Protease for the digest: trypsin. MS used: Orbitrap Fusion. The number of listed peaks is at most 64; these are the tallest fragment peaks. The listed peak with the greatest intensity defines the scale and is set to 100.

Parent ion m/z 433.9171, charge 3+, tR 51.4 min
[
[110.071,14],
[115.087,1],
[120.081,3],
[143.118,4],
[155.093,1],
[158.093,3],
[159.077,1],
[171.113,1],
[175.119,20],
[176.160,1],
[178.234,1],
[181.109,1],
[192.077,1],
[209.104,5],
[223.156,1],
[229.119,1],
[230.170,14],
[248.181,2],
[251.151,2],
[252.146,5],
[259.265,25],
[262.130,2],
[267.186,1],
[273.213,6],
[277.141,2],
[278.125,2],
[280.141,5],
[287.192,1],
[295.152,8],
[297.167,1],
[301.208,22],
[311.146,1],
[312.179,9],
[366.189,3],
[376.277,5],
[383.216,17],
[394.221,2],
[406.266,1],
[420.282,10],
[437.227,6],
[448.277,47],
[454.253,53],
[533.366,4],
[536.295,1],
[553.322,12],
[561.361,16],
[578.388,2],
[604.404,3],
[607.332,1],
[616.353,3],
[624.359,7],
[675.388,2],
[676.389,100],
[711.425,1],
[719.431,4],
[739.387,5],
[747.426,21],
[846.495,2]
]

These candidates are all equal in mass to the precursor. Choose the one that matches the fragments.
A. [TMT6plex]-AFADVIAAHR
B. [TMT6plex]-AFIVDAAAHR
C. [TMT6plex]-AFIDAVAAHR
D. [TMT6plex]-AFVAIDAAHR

Which one? C, [TMT6plex]-AFIDAVAAHR. Matched b and y ions per candidate: 7 for A, 9 for B, 13 for C and 7 for D.

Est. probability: 0.99
Annotated peaks: b4+ = 676.389 | y4+ = 454.253 | b2+ = 448.277 | b1+ = 301.208 | b5+ = 747.426 | y1+ = 175.119 | y3+ = 383.216 | b3+ = 561.361 | whole tag = 230.170 | imm. H = 110.071 | y5+ = 553.322 | a2+ = 420.282 | y2+ = 312.179 | y2-NH3+ = 295.152 | y6+ = 624.359 | a1+ = 273.213 | y4-NH3+ = 437.227 | y7+ = 739.387 | internal-AH = 209.104 | internal-AAH = 280.141 | a3+ = 533.366 | a5+ = 719.431 | internal-AV-CO = 143.118 | imm. F = 120.081 | y3-NH3+ = 366.189 | y1-NH3+ = 158.093 | b6+ = 846.495 | internal-AV = 171.113 | y5-NH3+ = 536.295 | internal-ID = 229.119 | y6-NH3+ = 607.332 | internal-AH-CO = 181.109